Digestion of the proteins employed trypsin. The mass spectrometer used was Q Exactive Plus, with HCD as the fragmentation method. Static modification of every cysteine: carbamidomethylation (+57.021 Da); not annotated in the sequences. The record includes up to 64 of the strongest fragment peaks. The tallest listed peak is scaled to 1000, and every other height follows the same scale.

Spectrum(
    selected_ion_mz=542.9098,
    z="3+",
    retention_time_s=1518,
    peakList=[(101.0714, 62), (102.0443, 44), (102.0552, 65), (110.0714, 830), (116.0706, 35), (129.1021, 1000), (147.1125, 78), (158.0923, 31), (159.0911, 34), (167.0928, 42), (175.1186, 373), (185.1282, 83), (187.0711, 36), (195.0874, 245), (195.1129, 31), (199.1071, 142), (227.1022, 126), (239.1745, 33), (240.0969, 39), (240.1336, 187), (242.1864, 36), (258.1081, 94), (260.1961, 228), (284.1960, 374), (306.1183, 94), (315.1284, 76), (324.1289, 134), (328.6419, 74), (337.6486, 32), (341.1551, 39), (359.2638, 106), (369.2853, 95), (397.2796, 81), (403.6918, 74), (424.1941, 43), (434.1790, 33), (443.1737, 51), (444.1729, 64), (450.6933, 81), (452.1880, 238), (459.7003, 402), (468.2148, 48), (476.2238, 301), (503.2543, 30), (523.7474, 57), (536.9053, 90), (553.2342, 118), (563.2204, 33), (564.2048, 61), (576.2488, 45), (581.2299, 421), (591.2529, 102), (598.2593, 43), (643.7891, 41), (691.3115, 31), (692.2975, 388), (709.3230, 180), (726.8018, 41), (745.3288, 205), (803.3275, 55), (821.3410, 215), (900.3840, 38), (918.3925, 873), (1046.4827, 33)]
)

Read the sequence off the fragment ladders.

The neutral mass of the precursor (m/z 542.9098, 3+) is 1625.708 Da.

y ions read from the C-terminal end; the starting point is water plus a proton (19.018):
y1 175.1186: +156.1008 = R
y3 476.2238: +301.1052 = a gap that may be D + W (this step gives no order)
y4 591.2529: +115.0291 = D
y5 692.2975: +101.0446 = T
y6 821.3410: +129.0435 = E
y7 918.3925: +97.0515 = P
y8 1046.4827: +128.0902 = K
Intact peptide (MH+) less the final y ion: 580.23 = an unassigned stretch

Reading from the N-terminal end, the b series starts at a proton (1.007):
b2 195.0874: +194.0801 = a gap that may be G + H (this step gives no order)
b3 324.1289: +129.0415 = E
b4 452.1880: +128.0591 = Q
b5 581.2299: +129.0419 = E
b6 709.3230: +128.0931 = K

So far the sequence reads <gap 194.0801>EQEKPETD<gap 301.1052>R, with masses in place of the unread parts.

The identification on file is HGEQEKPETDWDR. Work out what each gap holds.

194.0801 Da is HG, whose residues add up to 194.080.
301.1052 Da is WD, whose residues add up to 301.106.
Its calculated mass is 1625.707 Da, and the precursor gives 1625.708.

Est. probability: 99%
Ion assignments: y7 918.39; imm H 110.07; b5 581.23; y7^2 459.70; y5 692.30; y1 175.12; y3 476.22; b2 195.09; b4 452.19; y6 821.34; y12^2 745.33; b6 709.32; internal PE-CO 199.11; b3 324.13; internal PE 227.10; a5 553.23; y4 591.25; internal EQ 258.11; b3-H2O 306.12; parent-H2O^3 536.91; y7-H2O^2 450.69; internal GEQ 315.13; b7^2 403.69; imm E 102.06; internal GEQE 444.17; imm Q 101.07; b5-NH3 564.20; y8^2 523.75; y6-H2O 803.33; internal PETD 443.17; b8^2 468.21; b10^2 576.25; a4 424.19; a2 167.09; y10-NH3^2 643.79; b12^2 726.80; internal EQ-H2O 240.10; y7-H2O 900.38; internal GE 187.07; imm W 159.09; b4-H2O 434.18; b5-H2O 563.22; y8 1046.48; y5-H2O^2 337.65; y1-NH3 158.09; b6-H2O 691.31